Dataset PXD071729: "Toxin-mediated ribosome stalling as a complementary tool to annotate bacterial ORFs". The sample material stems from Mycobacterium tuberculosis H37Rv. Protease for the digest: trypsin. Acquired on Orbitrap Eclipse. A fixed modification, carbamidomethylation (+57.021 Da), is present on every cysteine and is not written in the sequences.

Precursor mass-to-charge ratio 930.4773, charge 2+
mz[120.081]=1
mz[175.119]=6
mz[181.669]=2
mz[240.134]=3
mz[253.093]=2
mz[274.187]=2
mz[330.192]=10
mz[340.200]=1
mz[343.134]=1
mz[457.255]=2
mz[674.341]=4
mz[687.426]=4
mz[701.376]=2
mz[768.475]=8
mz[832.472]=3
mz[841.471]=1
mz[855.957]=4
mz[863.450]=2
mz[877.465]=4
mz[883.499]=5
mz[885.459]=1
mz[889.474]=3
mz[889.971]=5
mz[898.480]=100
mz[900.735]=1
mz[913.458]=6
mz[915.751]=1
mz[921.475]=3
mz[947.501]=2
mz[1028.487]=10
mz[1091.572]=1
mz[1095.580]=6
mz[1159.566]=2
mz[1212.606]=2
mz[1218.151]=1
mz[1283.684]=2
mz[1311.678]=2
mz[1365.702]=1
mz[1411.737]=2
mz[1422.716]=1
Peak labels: 175.119 y1, 240.134 b3-18, 274.187 y2, 701.376 b7, 768.475 y7-64, 832.472 y7, 883.499 y8-64, 885.459 a9, 898.480 precursor-64(2+), 913.458 b9, 921.475 precursor-18(2+), 947.501 y8, 1028.487 b10, 1095.580 y10-64, 1159.566 y10, 1212.606 b12, 1283.684 a13, 1311.678 b13, 1422.716 b14-17
Call: GSLVGMRPDDLAVQM(ox)VR
Confidence: 90%
Molecular formula: C77H134N24O25S2; Mass error: +0.4 ppm; Explained intensity: 76%; Precursor neutral mass: 1858.940 Da